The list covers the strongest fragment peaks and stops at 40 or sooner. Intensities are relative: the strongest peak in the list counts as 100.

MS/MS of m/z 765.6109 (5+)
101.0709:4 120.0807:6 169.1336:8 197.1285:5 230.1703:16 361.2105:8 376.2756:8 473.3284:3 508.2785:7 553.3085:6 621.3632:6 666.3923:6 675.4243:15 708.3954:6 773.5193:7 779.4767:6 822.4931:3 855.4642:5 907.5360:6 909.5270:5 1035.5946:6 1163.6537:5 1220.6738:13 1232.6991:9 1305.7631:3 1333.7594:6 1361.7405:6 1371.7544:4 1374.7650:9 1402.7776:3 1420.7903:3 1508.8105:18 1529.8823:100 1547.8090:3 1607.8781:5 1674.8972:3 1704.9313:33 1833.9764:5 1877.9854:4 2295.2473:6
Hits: {"(+229.16)-WHLLQQQGLSGSQQGLEPVFEAC(+57.02)LDQLRK(+229.16)": 0.99}
PTMs: a TMT 6/10/11-plex tag on the N-terminus, carbamidomethylation on C23 and a TMT 6/10/11-plex tag on K29
Chemical formula: C164[13C]8H273N45[15N]2O49S
Calculated mass: 3823.0245 Da
Mass error: -1.7 ppm
Intensity explained: 53%
Backbone bonds with an ion: 18 of 28
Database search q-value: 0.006
Stretches of unproven order: W1-H2, G11-G15, A22-D25, Q26-R28
Peak labels: y12+ 1704.9313 | y10+ 1508.8105 | cleaved tag 230.1703 | b8+ 1220.6738 | y8+ 1232.6991 | PV-CO internal 169.1336 | y1+ 376.2756 | y4+ 773.5193 | immonium F 120.0807 | y9+ 1361.7405 | b5+ 907.5360 | b4+ 779.4767 | b9+ 1333.7594 | b2+ 553.3085 | b6+ 1035.5946 | b3+ 666.3923 | b7+ 1163.6537 | y11+ 1607.8781 | PV internal 197.1285 | y13+ 1833.9764 | b15+ 1877.9854 | immonium Q 101.0709 | b10+ 1420.7903 | b12-NH3+ 1547.8090 | b13-H2O+ 1674.8972 | b10-H2O+ 1402.7776 | a9+ 1305.7631

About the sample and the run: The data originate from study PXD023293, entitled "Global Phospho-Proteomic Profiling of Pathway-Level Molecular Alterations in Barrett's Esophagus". The sample under study is from Homo sapiens. Recorded for this sample: material: esophageal biopsy; multiplexed: Barrett's esophagus, paired adjacent normal and non-Barrett's control biopsies. Proteolytic enzyme: trypsin. The mass spectrometer was Q Exactive HF-X. Fragment m/z values are singly charged equivalents where a charge could be assigned, and as recorded otherwise.